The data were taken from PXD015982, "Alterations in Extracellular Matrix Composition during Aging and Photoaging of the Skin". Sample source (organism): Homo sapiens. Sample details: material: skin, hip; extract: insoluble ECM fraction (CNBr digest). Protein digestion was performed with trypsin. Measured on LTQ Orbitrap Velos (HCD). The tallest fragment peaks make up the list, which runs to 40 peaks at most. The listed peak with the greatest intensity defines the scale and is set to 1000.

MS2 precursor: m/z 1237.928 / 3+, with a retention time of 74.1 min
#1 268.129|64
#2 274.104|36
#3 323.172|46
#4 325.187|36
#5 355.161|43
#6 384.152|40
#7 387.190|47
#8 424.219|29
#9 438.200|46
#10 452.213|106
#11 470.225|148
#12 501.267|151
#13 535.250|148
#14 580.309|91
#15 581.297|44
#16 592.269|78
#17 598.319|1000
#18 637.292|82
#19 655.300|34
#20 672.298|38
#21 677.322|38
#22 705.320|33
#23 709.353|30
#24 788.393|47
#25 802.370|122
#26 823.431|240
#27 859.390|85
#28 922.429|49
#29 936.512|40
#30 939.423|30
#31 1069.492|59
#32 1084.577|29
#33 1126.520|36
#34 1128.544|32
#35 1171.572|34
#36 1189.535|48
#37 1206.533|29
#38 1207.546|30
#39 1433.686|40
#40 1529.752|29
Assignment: TGDAGPVGP(+15.99)PGP(+15.99)PGPP(+15.99)GPP(+15.99)GPPSAGFDFSFLPQPPQEK, probability 0.10; TGDAGPVGPP(+15.99)GP(+15.99)PGPP(+15.99)GPPGP(+15.99)PSAGFDFSFLPQPPQEK, probability 0.10; TGDAGPVGP(+15.99)PGPP(+15.99)GPP(+15.99)GPPGP(+15.99)PSAGFDFSFLPQPPQEK, probability 0.10; something else, probability 0.70
Localization is not certain.
Matched peaks (best match): internal-GP(+15.99)P (268.129); b3 (274.104); internal-PQP (323.172); internal-AGPV (325.187); internal-PQE (355.161); b5-H2O (384.152); y3-NH3 (387.190); internal-P(+15.99)GPP(+15.99)G (438.200); internal-PPQE (452.213); y4 (501.267); internal-P(+15.99)PGP(+15.99)PG (535.250); y5-H2O (580.309); y5-NH3 (581.297); y5 (598.319); b8-H2O (637.292); b8 (655.300); internal-PQPPQE (677.322); y6-NH3 (709.353); y7 (823.431); b11 (922.429); y8 (936.512); y21(2+) (1128.544); b14 (1189.535)